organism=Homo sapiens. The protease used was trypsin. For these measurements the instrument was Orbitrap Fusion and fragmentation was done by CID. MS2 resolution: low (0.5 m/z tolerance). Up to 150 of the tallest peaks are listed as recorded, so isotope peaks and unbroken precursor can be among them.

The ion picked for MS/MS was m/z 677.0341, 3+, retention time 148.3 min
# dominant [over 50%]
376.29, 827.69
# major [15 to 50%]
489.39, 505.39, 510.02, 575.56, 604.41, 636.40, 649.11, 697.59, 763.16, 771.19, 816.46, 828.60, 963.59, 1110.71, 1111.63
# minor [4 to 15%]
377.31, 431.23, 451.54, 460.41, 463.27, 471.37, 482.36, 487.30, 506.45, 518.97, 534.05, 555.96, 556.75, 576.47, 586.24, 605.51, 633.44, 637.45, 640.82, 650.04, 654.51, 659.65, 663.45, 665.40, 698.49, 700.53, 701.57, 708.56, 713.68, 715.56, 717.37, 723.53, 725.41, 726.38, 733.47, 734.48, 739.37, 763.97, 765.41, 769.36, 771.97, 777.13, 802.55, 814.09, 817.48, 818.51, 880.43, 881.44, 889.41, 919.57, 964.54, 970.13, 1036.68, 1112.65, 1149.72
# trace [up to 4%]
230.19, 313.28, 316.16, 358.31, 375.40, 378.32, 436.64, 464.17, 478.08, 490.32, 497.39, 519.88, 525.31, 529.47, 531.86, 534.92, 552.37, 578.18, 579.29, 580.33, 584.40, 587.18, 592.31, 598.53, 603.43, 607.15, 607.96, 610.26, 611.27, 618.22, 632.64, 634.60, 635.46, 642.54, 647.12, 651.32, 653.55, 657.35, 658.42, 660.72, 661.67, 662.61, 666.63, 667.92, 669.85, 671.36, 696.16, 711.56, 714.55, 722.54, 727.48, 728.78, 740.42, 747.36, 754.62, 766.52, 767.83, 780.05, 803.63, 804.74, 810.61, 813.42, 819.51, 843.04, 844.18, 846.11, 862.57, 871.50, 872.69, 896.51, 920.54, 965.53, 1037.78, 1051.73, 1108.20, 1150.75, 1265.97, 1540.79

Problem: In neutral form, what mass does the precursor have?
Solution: 2028.080 Da [(m/z − 1.00728) × 3].

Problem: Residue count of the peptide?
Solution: Length: 12 residues.

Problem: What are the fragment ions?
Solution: 376.29 is y1 +K(+229.16); 489.39 is y2 +I; 604.41 is y3 +D; 733.47 is y4 +E; 919.57 is y5 +W; 460.41 is y5 2+; 717.37 is b4; 816.46 is b5 +V; 963.59 is b6 +F; 482.36 is b6 2+; 1110.71 is b7 +F; 555.96 is b7 2+; 649.11 is b8 2+ +W; 1540.79 is b10 +ED; 771.19 is b10 2+; 827.69 is b11 2+ +I; 471.37 is y2-H2O; 818.51 is b11-H2O 2+; 713.68 is b9 2+ or y9-H2O 2+; 377.31 is y1 13C; 490.32 is y2 13C; 605.51 is y3 13C; 734.48 is y4 13C; 817.48 is b5 13C; 920.54 is y5 13C; 964.54 is b6 13C; 1111.63 is b7 13C

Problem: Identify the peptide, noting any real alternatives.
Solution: (+229.16)-LDQMVFFWEDIK(+229.16)
Confidence: secure, 99%
Next best: nothing close

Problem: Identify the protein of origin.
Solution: Microtubule-actin cross-linking factor 1, isoforms 6/7 (MACF1, O94854), residues 2105 to 2116.

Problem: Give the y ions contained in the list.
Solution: y1, y2, y3, y4 and y5.

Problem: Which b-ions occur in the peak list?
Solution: b4, b5, b6, b7, b8, b10 and b11.

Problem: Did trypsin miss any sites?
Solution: Missed cleavages: none.